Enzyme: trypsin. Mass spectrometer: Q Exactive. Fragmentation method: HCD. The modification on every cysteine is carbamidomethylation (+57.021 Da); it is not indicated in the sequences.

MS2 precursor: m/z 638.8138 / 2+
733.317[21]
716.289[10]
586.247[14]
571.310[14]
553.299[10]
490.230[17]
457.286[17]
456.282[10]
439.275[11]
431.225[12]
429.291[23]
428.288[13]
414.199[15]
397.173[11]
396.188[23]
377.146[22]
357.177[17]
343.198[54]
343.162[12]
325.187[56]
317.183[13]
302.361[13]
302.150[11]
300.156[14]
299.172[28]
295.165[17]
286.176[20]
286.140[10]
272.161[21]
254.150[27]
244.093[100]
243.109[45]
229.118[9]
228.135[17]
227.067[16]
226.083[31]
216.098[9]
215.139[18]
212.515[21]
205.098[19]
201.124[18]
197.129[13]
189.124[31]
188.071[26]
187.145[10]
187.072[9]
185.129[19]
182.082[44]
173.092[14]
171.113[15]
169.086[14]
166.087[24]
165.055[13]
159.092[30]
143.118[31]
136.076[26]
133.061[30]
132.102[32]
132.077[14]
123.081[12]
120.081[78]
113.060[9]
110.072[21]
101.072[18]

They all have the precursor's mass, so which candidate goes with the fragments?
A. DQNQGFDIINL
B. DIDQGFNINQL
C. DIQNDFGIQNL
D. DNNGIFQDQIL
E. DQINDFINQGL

Option E. Ion matches (b and y): 2 for A, 2 for B, 5 for C, 1 for D and 8 for E.

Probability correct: 0.99
Fragment assignments:
y(1): 132.102
y(2): 189.124
y(3): 317.183
y(4): 431.225
b(2): 244.093
b(3): 357.177
b(5): 586.247
b(6): 733.317
y(2)-H2O: 171.113
y(3)-H2O: 299.172
y(3)-NH3: 300.156
y(4)-NH3: 414.199
b(2)-H2O: 226.083
b(2)-NH3: 227.067
b(6)-NH3: 716.289
a(2): 216.098
internal-IND: 343.162
internal-NDF: 377.146
internal-INDF: 490.230
immonium Q: 101.072
immonium F: 120.081